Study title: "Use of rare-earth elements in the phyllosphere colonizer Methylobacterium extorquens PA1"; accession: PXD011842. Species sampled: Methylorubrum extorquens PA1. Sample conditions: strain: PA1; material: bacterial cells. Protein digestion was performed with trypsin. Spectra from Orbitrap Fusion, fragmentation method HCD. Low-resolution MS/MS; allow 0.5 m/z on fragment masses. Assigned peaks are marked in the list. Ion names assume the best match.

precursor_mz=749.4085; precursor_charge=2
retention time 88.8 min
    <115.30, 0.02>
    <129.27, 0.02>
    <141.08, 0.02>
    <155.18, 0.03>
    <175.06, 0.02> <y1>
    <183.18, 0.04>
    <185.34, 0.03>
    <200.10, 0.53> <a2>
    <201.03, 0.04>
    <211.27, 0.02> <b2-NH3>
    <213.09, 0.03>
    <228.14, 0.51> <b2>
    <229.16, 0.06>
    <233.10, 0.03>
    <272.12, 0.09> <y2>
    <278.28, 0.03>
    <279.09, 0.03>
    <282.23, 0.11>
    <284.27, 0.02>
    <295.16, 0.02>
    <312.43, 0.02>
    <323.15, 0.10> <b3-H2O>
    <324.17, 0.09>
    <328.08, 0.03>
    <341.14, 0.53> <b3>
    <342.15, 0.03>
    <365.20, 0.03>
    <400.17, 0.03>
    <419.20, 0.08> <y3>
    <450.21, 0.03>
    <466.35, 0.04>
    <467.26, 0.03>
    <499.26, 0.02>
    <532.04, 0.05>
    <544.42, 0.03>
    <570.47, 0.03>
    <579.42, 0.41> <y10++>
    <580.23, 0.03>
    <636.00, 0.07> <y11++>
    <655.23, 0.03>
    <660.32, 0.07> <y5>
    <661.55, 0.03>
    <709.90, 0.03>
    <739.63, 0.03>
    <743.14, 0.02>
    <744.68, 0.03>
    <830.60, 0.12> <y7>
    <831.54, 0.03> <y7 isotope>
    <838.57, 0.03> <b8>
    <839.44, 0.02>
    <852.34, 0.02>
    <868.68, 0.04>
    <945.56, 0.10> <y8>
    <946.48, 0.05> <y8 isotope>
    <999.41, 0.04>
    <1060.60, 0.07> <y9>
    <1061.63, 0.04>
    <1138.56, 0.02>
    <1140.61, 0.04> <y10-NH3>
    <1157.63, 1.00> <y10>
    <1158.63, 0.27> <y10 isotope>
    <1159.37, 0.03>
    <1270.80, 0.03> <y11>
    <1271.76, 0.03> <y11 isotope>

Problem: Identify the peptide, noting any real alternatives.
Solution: NLLPDDGLQLFPR [99%]

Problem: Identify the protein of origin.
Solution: Uncharacterized protein (BK022_23535, A0A1S1P136), residues 84 to 96; it is shared, with other genes numbering 1.

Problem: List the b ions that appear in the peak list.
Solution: b2, b3 and b8.

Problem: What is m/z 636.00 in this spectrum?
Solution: The ion y11++ accounts for m/z 636.00: the last 11 residues (LPDDGLQLFPR), charge 2+.

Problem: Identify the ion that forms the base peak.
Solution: The peak at m/z 1157.63 belongs to y10, i.e. the last 10 residues (PDDGLQLFPR), charge 1+.